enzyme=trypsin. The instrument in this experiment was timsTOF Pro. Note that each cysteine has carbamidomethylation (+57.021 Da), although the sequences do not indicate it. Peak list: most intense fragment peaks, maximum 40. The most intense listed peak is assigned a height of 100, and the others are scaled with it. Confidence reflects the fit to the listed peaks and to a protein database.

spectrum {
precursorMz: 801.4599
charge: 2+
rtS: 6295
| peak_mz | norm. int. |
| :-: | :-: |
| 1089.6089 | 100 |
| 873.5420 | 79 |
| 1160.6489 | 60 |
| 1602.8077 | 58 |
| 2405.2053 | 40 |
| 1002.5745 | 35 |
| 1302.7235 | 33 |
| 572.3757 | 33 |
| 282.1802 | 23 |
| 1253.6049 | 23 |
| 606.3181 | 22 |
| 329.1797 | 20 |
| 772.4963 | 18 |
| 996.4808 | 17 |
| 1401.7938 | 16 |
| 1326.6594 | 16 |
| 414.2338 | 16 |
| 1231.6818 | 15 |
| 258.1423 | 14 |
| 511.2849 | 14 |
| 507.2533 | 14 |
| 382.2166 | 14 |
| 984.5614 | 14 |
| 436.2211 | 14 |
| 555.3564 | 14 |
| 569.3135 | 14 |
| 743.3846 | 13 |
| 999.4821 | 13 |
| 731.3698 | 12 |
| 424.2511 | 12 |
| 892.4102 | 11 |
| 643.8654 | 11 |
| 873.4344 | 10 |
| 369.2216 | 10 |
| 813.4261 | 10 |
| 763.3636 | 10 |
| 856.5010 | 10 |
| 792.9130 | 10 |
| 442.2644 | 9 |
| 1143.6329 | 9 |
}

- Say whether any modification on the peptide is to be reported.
  No.

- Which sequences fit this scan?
  LSVAAASETSLNVVLK 0.99

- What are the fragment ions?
  258.1423 (internal SVA), 282.1802 (b3-H2O), 329.1797 (internal SVAA), 414.2338 (internal SLNV), 424.2511 (b5-H2O), 442.2644 (b5), 555.3564 (y5-NH3), 572.3757 (y5), 772.4963 (y7), 856.5010 (y8-NH3), 873.5420 (y8), 984.5614 (y9-H2O), 1002.5745 (y9), 1089.6089 (y10), 1143.6329 (y11-NH3), 1160.6489 (y11), 1231.6818 (y12), 1302.7235 (y13), 1401.7938 (y14)

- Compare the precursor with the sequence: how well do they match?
  Using the theoretical m/z of 801.4591, one obtains an error of +1.0 ppm.

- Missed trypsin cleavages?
  Count: 0.

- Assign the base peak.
  The ion y10 gives the peak at m/z 1089.6089; it corresponds to the last 10 residues (SETSLNVVLK), charge 1+.